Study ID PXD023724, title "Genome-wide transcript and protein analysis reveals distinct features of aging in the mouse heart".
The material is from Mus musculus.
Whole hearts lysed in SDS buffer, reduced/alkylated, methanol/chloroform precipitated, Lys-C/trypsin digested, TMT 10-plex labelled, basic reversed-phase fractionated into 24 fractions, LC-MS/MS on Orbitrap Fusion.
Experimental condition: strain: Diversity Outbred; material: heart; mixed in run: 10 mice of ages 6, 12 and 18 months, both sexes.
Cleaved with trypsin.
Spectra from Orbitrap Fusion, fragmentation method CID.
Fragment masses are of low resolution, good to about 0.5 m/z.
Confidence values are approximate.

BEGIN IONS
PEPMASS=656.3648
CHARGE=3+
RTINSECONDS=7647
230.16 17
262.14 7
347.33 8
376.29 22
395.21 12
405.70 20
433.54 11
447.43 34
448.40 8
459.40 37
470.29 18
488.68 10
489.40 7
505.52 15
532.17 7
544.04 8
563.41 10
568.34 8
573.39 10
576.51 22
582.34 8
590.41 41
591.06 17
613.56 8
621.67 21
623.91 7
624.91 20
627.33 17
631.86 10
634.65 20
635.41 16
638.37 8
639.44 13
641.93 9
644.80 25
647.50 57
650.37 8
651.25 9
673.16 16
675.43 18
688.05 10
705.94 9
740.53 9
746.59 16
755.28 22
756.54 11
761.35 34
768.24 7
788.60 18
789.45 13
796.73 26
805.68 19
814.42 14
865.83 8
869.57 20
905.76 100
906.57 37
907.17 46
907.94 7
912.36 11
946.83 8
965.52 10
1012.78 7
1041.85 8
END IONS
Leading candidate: (+229.16)-NDNQILTEIVEAK(+229.16) with a sodium ion in place of a proton (+21.982 Da); the site is not settled
Reliability: 90%
Protein: Protein O-GlcNAcase (Oga, Q9EQQ9) | Protein's organism: Mus musculus
Fragment annotation: 376.29 = y1; 447.43 = y2; 448.40 = y2 M+1; 459.40 = b2; 470.29 = y6²⁺; 573.39 = b3; 576.51 = y3; 590.41 = b8²⁺; 675.43 = y4; 755.28 = y11²⁺; 761.35 = b11²⁺; 788.60 = y5; 796.73 = b12²⁺; 814.42 = b5